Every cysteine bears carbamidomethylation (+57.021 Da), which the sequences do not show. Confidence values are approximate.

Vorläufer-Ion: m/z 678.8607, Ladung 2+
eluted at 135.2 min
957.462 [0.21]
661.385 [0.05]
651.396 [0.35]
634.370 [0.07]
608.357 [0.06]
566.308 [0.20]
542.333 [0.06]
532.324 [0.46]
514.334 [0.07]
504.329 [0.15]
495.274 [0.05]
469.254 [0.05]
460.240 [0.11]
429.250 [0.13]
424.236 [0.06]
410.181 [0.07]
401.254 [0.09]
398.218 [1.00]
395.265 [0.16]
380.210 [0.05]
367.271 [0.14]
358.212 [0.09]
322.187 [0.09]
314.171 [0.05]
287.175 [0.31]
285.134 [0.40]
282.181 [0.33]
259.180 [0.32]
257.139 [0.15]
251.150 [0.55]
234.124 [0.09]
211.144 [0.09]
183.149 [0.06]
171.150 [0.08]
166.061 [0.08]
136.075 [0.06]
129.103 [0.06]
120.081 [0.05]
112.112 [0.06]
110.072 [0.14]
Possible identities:
#1 [Delta:H(2)C(2)]-FLIPNASQPESK	35%
Neutral mass: 1355.707 Da
Ion assignments:
460.240 → y_4
957.462 → y_9
287.175 → b_2
129.103 → y_1-H2O
259.180 → a_2
120.081 → imm F

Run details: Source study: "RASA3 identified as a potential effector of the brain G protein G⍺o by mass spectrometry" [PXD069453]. Sample from Mus musculus. The sample: material: whole brain lysate immunoprecipitate; treatment: anti-Gαo IP, GTPγS; dose: 100 µM nucleotide; extract: gel plug in-gel tryptic digest. Protease used: trypsin. Data acquired on Q Exactive Plus.